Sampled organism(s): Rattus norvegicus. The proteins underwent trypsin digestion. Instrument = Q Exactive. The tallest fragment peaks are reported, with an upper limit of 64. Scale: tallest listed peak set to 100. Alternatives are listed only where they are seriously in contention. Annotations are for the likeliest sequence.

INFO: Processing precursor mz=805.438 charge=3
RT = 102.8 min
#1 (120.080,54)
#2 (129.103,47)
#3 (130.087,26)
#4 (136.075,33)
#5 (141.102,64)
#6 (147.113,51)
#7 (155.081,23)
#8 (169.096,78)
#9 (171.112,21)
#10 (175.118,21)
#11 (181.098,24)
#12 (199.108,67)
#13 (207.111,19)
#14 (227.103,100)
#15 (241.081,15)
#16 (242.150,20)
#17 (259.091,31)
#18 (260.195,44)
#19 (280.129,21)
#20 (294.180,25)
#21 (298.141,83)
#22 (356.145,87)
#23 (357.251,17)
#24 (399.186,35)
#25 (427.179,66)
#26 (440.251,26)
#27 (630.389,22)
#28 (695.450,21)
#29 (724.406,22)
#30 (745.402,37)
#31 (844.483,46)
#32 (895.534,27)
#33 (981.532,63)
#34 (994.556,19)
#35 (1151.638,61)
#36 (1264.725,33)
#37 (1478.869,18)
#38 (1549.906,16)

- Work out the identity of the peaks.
  y1-H2O at 129.103, y1-NH3 at 130.087, a2 at 141.102, y1 at 147.113, b2 at 169.096, int LG at 171.112, int PT-H2O at 181.098, int PT at 199.108, int PE at 227.103, int EE-H2O at 241.081, int IQ at 242.150, int EE at 259.091, y2 at 260.195, b3-H2O at 280.129, b3 at 298.141, int PEE at 356.145, a4 at 399.186, b4 at 427.179, int PTIQ at 440.251, y5 at 630.389, y6 at 745.402, y7 at 844.483, y8 at 981.532, y18++ at 994.556, y10 at 1151.638, y11 at 1264.725

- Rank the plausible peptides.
  APEEPTIQANVLGIHVDIQELK, probability 0.99

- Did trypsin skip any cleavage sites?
  The peptide contains none.